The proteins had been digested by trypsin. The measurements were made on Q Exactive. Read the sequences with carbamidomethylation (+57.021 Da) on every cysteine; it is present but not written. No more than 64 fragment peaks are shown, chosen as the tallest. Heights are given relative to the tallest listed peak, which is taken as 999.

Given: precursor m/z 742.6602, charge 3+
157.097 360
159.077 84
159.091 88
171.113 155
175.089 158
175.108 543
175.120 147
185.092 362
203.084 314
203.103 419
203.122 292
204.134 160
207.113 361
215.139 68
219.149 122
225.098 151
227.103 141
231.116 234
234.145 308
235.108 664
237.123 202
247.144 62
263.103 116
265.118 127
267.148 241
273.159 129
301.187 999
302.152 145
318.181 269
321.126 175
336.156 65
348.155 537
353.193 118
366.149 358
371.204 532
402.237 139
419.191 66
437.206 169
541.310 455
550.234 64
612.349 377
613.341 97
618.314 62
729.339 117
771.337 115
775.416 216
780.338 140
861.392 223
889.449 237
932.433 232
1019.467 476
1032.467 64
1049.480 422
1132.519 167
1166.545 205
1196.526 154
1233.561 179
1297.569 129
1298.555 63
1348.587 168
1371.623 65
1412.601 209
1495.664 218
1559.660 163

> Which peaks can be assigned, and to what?
y2 +SK 234.145
y3 +H 371.204
y5 +GL 541.310
y6 +A 612.349
y7 +Y 775.416
y8 +N 889.449
y9 +C 1049.480
y10 +M[Oxidation] 1196.526
y11 +T 1297.569
y12 +D 1412.601
y13 +F 1559.660
y13++ 780.338
b2 +TT 203.103
b4 +YA 437.206
y3-H2O 353.193
y9-NH3 1032.467
y10-CH4SO 1132.519
y13-CH4SO 1495.664
y13-H2O++ 771.337
b2-H2O 185.092
b3-H2O 348.155
b4-H2O 419.191
b5-H2O 550.234
a2 175.108
internal-AMV 302.152
internal-TYA 336.156
internal-YAM 366.149

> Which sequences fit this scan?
{"TTYAMVFDTM[Oxidation]CNYAGLHSK": "99%"}

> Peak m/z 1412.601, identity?
At m/z 1412.601 the ion is y12, which denotes the last 12 residues (DTMCNYAGLHSK), charge 1+.